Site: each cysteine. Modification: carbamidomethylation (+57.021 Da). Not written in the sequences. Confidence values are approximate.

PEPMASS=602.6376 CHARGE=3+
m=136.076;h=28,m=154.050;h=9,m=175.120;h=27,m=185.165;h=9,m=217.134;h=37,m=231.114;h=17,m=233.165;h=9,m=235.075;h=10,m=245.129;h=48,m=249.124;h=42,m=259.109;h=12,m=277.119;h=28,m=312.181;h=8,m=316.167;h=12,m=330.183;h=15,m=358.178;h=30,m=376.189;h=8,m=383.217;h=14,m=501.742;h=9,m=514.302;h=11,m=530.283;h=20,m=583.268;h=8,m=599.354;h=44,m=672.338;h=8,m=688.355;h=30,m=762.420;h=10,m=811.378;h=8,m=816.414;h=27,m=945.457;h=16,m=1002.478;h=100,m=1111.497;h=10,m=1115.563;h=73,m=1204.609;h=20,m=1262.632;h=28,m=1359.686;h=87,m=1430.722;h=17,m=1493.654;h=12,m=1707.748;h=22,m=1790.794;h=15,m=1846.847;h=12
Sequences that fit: {"EFVAPFIGEQSAFAHR": "99%"}
Precursor mass error: +0.7 ppm
Share of listed intensity explained: 72%
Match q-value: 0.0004
From protein: ATP-grasp domain-containing protein (HWQ14_13495, A0A7H8UFI1)
Observed mass: 1804.891 Da
Stretches of unproven order: E1-F2, S11-A12
Peak annotations:
mz,ion
1002.48,y9
1359.69,y12
1115.56,y10
245.13,internal PF
249.12,a2
217.13,internal PF-CO
358.18,b3-H2O
688.36,y6
1262.63,y11
277.12,b2
816.41,y7
175.12,y1
530.28,y4
1430.72,y13
945.46,y8
383.22,y3
259.11,b2-H2O
316.17,internal APF
501.74,y9++
376.19,b3
672.34,internal PFIGEQ
312.18,y2

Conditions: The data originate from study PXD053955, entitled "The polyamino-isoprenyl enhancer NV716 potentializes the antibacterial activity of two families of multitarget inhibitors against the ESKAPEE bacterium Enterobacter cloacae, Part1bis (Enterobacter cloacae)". The sample was prepared from Enterobacter cloacae. Peptides were generated by digestion with trypsin. Instrument | Q Exactive Plus. Fragments with a clear isotope pattern were recalculated as singly charged ions.